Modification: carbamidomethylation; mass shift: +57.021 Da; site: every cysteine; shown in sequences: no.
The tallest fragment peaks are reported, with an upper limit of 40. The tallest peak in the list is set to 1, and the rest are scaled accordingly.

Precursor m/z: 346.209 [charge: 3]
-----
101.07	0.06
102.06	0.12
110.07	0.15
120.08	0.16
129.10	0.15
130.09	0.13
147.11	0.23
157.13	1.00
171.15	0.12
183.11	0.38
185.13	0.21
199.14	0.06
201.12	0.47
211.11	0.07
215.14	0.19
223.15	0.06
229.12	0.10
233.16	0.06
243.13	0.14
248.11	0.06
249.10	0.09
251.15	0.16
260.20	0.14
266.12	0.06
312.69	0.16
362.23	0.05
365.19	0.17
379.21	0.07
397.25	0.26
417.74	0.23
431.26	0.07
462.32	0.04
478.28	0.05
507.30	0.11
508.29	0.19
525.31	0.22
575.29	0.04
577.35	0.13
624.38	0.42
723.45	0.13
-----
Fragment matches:
m/z 147.11: y(1) +K
m/z 260.20: y(2) +L
m/z 397.25: y(3) +H
m/z 525.31: y(4) +Q
m/z 624.38: y(5) +V
m/z 312.69: y(5) 2+
m/z 723.45: y(6) +V
m/z 362.23: y(6) 2+
m/z 185.13: b(2) +AL
m/z 129.10: y(1)-H2O
m/z 130.09: y(1)-NH3
m/z 507.30: y(4)-H2O
m/z 508.29: y(4)-NH3
m/z 417.74: y(7)-H2O 2+
m/z 157.13: a(2)
m/z 171.15: int(VV-CO)
m/z 199.14: int(VV)
m/z 201.12: int(EV-CO)
m/z 211.11: int(EV-H2O)
m/z 215.14: int(LE-CO)
m/z 223.15: int(HL-CO)
m/z 229.12: int(EV)
m/z 243.13: int(LE)
m/z 251.15: int(HL)
m/z 266.12: int(QH)
m/z 365.19: int(VQH)
m/z 379.21: int(QHL)
m/z 478.28: int(VQHL)
m/z 101.07: imm. Q
m/z 102.06: imm. E
m/z 110.07: imm. H
Putative peptide: ALEVVQHLK (prob. 99%)
Elemental formula: C47H81N13O13
Calculated mass: 1035.6077 Da
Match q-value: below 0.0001
Observed mass: 1035.605 Da

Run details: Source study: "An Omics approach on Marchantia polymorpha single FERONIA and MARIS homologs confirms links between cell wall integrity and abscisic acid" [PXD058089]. The sample material stems from Marchantia polymorpha. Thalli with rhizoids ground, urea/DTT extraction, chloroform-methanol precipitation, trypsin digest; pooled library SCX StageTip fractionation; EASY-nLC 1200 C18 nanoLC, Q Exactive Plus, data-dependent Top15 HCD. Sample details: run type: fraction series; material: thallus with rhizoids; pooled conditions: Tak-1, Tak-2, Mpfer-1, Mpmri-1; extract: strong cation exchange fractionation; fraction: SCX fraction 8. The sample was digested using trypsin. The mass spectrometer used was Q Exactive Plus, with HCD as the fragmentation method.